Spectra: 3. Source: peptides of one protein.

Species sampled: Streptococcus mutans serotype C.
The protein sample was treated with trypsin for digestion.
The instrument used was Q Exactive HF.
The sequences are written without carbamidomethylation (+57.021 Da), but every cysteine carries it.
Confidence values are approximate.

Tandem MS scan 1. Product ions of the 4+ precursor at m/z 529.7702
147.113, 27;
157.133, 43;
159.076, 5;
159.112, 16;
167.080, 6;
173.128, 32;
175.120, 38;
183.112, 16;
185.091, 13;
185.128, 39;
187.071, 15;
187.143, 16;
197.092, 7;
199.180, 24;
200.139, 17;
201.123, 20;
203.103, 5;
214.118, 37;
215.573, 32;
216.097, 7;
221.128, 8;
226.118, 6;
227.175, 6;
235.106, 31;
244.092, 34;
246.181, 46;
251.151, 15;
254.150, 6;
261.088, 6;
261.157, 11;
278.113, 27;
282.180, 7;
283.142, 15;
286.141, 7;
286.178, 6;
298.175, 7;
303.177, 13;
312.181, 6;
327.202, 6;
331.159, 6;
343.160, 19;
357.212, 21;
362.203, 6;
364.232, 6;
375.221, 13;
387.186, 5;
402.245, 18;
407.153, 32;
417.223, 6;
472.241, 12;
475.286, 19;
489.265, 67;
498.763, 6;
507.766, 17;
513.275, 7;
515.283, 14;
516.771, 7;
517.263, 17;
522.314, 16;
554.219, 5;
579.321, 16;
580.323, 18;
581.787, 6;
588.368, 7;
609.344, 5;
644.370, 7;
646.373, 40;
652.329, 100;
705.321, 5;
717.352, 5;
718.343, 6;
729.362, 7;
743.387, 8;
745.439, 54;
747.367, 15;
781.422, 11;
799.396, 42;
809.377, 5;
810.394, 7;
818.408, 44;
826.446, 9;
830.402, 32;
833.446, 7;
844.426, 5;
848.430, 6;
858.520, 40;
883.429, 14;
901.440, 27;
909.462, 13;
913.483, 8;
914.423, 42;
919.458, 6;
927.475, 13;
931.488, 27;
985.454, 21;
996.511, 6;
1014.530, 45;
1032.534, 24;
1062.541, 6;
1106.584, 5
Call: IATMKGDTITVADFYNEVK 99%
Peak identities:
y1	147.113
y2	246.181
y3	375.221
y4	489.265
y5	652.329
y6	799.396
y7	914.423
y8	985.454
b2	185.128
b3	286.178
b4	417.223
b7	717.352
b8	818.408
b9	931.488
b10	1032.534
b10^2+	516.771
y3-H2O	357.212
y4-NH3	472.241
b9-H2O	913.483
b10-H2O	1014.530
b10-H2O^2+	507.766
a2	157.133
VAD internal	286.141
NEV internal	343.160
GDTI internal	387.186
YNE internal	407.153
FYNE internal	554.219

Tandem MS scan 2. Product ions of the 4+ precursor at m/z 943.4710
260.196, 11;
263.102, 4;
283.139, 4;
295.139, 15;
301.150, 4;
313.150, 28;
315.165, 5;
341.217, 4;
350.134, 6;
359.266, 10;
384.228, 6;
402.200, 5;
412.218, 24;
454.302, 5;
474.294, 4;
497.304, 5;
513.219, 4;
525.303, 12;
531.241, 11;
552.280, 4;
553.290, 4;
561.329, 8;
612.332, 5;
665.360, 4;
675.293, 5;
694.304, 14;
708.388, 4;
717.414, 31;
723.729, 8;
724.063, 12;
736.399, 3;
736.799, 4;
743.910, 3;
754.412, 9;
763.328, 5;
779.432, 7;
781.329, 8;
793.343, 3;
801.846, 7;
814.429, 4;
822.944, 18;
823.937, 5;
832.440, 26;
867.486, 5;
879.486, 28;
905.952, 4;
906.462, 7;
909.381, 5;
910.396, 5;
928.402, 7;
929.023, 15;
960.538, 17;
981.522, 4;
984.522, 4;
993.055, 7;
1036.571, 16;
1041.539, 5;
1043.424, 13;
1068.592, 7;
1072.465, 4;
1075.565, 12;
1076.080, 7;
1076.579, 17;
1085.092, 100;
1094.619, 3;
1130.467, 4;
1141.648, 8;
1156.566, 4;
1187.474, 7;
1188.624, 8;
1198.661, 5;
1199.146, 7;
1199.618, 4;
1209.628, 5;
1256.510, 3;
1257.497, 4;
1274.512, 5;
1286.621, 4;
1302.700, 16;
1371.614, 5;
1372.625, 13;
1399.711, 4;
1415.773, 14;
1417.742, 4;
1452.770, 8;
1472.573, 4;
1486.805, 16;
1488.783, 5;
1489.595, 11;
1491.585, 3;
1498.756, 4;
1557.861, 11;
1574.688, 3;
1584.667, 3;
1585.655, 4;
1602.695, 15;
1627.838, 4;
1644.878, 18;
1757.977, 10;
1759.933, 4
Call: GDKTEYSFDSGSTNLPSQVLSAALNLDKDGVSDVIK 99%
Peak identities:
y2	260.196
y3	359.266
y4	474.294
y5	561.329
y7	717.414
y8	832.440
y9	960.538
y10	1075.565
y11	1188.624
y12	1302.700
y13	1415.773
y13^2+	708.388
y14	1486.805
y14^2+	743.910
y15	1557.861
y15^2+	779.432
y16	1644.878
y16^2+	822.944
y17	1757.977
y17^2+	879.486
y18^2+	929.023
y19^2+	993.055
y20^2+	1036.571
y21^2+	1085.092
y21^3+	723.729
y22^2+	1141.648
y23^2+	1198.661
b3	301.150
b4	402.200
b5	531.241
b6	694.304
b7	781.329
b8	928.402
b9	1043.424
b10	1130.467
b11	1187.474
b12	1274.512
b14	1489.595
b15	1602.695
b15^2+	801.846
y8-H2O	814.429
y16-NH3	1627.838
y19-NH3^2+	984.522
y21-H2O^2+	1076.080
y21-NH3^2+	1076.579
b3-H2O	283.139
b7-H2O	763.328
b8-H2O	910.396
b9-H2O^2+	513.219
b12-H2O	1256.510
b12-NH3	1257.497
b14-NH3	1472.573
b14-NH3^2+	736.799
b15-H2O	1584.667
b15-NH3	1585.655
b15-NH3^2+	793.343
a15	1574.688
FD internal	263.102
PSQ-H2O internal	295.139
PSQ internal	313.150
SQV internal	315.165
QVL internal	341.217
SFD internal	350.134
NLPS internal	412.218
PSQVL internal	525.303
PSQVLS internal	612.332
y21^3+ isotope	724.063

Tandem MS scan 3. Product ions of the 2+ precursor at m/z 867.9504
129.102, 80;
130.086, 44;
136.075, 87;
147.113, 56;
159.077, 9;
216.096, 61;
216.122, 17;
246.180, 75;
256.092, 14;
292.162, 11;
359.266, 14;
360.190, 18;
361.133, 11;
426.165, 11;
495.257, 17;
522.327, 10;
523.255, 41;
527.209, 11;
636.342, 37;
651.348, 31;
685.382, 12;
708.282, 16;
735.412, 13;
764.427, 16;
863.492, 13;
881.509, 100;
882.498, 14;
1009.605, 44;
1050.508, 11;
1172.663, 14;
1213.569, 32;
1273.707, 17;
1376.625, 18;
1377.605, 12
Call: ASDSTTYKPVYYIVK 99%
Peak identities:
y1	147.113
y2	246.180
y3	359.266
y4	522.327
y5	685.382
y7	881.509
y8	1009.605
y9	1172.663
y10	1273.707
b2	159.077
b4	361.133
b10	1050.508
b11	1213.569
b12	1376.625
y1-H2O	129.102
y1-NH3	130.086
b3-H2O	256.092
b7-H2O	708.282
YK internal	292.162
PVY internal	360.190
PVYY internal	523.255
imm. Y	136.075

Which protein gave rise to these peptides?
Foldase protein PrsA (prsA, Q8CVC6).

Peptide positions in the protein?
IATMKGDTITVADFYNEVK (31-49), GDKTEYSFDSGSTNLPSQVLSAALNLDKDGVSDVIK (184-219), ASDSTTYKPVYYIVK (220-234).

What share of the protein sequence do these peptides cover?
70 of 333 residues covered (21%).